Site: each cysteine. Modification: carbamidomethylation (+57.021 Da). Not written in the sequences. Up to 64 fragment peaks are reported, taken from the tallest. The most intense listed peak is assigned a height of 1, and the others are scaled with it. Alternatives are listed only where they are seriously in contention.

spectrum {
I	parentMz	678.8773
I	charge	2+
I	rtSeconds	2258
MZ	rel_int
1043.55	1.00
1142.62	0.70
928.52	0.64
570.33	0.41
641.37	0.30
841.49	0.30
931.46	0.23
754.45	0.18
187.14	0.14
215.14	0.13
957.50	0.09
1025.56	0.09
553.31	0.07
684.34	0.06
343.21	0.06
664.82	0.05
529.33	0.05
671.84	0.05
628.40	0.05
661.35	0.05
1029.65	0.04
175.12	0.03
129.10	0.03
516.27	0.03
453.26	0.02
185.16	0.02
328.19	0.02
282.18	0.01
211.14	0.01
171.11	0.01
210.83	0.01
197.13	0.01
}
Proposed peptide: TLVDSSLAPLGQR 99%
Modified residues: none | Formula: C58H101N17O20 | Precursor mass error: -0.6 ppm | Matched intensity: 83% | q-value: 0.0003 | Observed mass: 1355.740 Da
Matched peaks: 175.12 is y1, 570.33 is y5, 641.37 is y6, 754.45 is y7, 841.49 is y8, 928.52 is y9, 1043.55 is y10, 1142.62 is y11, 215.14 is b2, 516.27 is b5, 553.31 is y5-NH3, 1025.56 is y10-H2O, 197.13 is b2-H2O, 187.14 is a2, 171.11 is LG internal, 211.14 is PL internal, 282.18 is LAP internal, 328.19 is LVD internal

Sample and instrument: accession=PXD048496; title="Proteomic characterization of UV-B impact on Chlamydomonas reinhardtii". In terms of species, the sample is from Chlamydomonas reinhardtii. The sample: material: cells, membrane-enriched pellet; treatment: control (UV-B blocked); time: 16 h; medium: High Salt Medium. Protein cleavage by trypsin. The instrument in this experiment was Q Exactive HF.